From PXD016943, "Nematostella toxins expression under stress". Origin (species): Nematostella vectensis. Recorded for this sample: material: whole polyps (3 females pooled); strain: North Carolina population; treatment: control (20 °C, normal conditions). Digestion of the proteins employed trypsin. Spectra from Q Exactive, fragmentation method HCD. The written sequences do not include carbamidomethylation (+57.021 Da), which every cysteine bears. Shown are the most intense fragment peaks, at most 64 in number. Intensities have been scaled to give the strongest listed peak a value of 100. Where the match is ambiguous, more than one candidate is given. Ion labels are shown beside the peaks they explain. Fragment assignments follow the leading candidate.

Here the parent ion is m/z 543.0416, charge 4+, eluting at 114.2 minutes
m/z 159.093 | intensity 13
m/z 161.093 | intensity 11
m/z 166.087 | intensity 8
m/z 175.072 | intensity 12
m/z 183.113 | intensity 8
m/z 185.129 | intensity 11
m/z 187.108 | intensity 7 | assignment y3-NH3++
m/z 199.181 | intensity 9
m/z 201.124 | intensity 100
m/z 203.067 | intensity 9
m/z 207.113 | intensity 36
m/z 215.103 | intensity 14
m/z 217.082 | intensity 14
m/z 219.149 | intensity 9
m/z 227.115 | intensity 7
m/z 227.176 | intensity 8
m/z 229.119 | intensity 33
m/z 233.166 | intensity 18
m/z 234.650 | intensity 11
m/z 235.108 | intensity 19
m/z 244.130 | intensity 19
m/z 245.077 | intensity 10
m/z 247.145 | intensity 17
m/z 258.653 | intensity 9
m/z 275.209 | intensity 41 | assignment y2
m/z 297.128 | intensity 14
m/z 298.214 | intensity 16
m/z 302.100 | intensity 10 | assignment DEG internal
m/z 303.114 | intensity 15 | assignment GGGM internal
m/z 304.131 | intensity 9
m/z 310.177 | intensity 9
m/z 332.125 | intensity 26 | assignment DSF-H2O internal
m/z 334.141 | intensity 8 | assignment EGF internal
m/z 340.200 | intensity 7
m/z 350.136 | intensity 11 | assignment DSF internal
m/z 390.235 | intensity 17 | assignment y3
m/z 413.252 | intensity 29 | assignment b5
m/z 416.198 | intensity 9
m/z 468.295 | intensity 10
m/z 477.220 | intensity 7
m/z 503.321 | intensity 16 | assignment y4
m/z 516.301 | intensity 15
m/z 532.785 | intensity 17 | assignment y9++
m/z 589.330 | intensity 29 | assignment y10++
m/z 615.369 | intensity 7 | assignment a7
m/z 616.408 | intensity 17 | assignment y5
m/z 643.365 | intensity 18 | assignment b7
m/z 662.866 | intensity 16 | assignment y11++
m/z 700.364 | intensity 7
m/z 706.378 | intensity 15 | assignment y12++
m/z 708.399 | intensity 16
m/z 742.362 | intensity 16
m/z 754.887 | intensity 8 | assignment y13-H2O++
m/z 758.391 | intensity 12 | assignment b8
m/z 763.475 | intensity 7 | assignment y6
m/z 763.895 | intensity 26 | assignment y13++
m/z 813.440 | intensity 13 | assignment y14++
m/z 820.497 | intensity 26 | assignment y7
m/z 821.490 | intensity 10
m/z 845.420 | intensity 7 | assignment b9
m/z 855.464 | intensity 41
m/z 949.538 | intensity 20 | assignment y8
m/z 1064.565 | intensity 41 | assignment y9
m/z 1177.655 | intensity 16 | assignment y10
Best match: KLGGGMVDSFLDEGFLLDKK
Probability: 0.99
Modified residues: none
Chemical formula: C98H157N23O30S
Monoisotopic mass: 2168.1187 Da
Bonds covered: 14 of 19
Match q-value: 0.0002
Observed mass: 2168.137 Da